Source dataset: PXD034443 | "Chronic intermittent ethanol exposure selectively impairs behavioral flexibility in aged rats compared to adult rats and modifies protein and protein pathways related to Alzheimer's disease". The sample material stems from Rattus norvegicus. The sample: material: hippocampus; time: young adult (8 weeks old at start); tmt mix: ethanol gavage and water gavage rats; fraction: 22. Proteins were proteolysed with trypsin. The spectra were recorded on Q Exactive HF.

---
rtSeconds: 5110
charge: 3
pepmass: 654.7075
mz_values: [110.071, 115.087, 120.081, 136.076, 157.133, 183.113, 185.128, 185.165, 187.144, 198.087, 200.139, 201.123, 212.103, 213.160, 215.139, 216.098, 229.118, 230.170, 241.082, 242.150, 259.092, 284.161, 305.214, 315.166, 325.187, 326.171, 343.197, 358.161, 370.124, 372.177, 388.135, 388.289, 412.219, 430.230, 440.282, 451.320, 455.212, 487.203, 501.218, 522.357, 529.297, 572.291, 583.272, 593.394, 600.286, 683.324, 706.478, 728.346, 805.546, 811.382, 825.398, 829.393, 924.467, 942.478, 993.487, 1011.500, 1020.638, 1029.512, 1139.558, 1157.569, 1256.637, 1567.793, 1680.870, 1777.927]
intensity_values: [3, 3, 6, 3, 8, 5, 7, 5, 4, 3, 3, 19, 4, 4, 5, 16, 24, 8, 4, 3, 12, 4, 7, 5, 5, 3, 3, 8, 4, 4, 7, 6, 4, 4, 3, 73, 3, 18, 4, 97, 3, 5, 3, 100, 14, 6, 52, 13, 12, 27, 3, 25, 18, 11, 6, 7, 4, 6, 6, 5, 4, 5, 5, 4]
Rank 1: VEEEIQTLSQVLAAK(tmtpro)
P(correct): 0.99
Next best: -
Modifications: a TMTpro tag on K15
Molecular formula: C80[13C]7H149N19[15N]2O29
Monoisotopic mass: 1961.1006 Da
Error: +0.1 ppm
Matched intensity: 88%
Bond coverage: 13 of 14
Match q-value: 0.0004
Neutral mass: 1961.101 Da
Assignments: int(LA-CO) 157.133, int(LA) 185.128, int(VL-CO) 185.165, int(TL-CO) 187.144, int(SQ-H2O) 198.087, a2 201.123, int(VL) 213.160, int(TL) 215.139, int(SQ) 216.098, b2 229.118, int(EE-H2O) 241.082, int(IQ) 242.150, int(EE) 259.092, tag ion 305.214, int(SQV) 315.166, int(IQT-H2O) 325.187, int(IQT) 343.197, b3 358.161, int(EEE-H2O) 370.124, int(EEI) 372.177, int(EEE) 388.135, int(QTLS) 430.230, y1 451.320, b4 487.203, int(EEEI) 501.218, y2 522.357, a5 572.291, y3 593.394, b5 600.286, y4 706.478, b6 728.346, y5 805.546, b7-H2O 811.382, b7 829.393, b8-H2O 924.467, b8 942.478, b9-H2O 1011.500, y7 1020.638, b9 1029.512, b10-H2O 1139.558, b10 1157.569, b11 1256.637